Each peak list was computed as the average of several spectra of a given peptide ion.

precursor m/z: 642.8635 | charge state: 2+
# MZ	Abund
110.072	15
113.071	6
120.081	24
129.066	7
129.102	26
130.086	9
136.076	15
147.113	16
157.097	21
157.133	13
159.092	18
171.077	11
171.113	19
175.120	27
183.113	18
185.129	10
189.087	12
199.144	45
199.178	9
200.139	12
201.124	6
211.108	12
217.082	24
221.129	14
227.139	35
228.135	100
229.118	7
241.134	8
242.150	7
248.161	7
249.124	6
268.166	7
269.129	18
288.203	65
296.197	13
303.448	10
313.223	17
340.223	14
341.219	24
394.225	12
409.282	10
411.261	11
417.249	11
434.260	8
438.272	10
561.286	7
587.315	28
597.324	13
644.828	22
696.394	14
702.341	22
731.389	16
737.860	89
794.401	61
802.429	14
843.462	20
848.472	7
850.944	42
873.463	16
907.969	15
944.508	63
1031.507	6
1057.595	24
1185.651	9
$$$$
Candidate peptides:
#1 VGAITFVYSVTK	secure
Modified residues: none | Molecular formula: C61H97N13O17 | Cleavages seen: 10 of 11 | Stretches of unproven order: S9-V10
Peak identities: 120.081 (Imm-F) | 129.102 (a2) | 130.086 (y1-NH3) | 136.076 (Imm-Y) | 147.113 (y1) | 157.097 (b2) | 200.139 (a3) | 228.135 (b3) | 242.150 (int. GAI) | 248.161 (y2) | 313.223 (a4) | 341.219 (b4) | 434.260 (y4) | 597.324 (y5) | 696.394 (y6) | 843.462 (y7) | 944.508 (y8) | 1057.595 (y9) | 1185.651 (y11)

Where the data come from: Derived from Escherichia coli. Fragment ions were generated by HCD.